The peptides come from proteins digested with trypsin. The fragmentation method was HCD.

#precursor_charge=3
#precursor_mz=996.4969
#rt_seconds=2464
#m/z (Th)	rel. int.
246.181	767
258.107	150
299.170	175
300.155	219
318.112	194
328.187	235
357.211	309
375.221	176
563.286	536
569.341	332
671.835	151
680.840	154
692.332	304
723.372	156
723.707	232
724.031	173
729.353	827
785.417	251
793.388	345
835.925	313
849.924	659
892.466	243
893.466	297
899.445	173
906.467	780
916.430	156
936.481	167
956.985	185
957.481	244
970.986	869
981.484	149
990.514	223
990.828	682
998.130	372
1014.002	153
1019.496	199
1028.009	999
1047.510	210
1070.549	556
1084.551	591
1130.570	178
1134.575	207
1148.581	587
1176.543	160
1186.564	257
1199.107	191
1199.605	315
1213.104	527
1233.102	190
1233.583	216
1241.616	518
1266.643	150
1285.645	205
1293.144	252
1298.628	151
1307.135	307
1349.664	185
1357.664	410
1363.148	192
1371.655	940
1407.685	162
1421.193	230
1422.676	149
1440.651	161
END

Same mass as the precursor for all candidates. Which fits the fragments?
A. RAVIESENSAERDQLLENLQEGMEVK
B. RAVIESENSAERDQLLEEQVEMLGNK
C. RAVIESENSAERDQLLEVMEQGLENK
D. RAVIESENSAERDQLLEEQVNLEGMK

A, RAVIESENSAERDQLLENLQEGMEVK. Compare the matched b and y ions: 23 for A, 13 for B, 13 for C and 13 for D.

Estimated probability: 0.99
Explained peaks:
246.181: y2
258.107: internal-QE
318.112: internal-EGM
357.211: y3-H2O
375.221: y3
563.286: y5
569.341: b5
671.835: b12 2+
692.332: y6
729.353: b13 2+
785.417: b7
793.388: b14 2+
849.924: b15 2+
906.467: b16 2+
956.985: y16-H2O 2+
957.481: y16-H2O 2+ isotope
970.986: b17 2+
990.828: p-NH3 3+
1019.496: b18-NH3 2+
1028.009: b18 2+
1047.510: y9
1084.551: b19 2+
1148.581: b20 2+
1176.543: y10
1186.564: b11
1213.104: b21 2+
1233.102: b22-NH3 2+
1241.616: b22 2+
1298.628: b23-NH3 2+
1307.135: b23 2+
1363.148: b24-NH3 2+
1371.655: b24 2+
1407.685: y25-NH3 2+
1421.193: b25 2+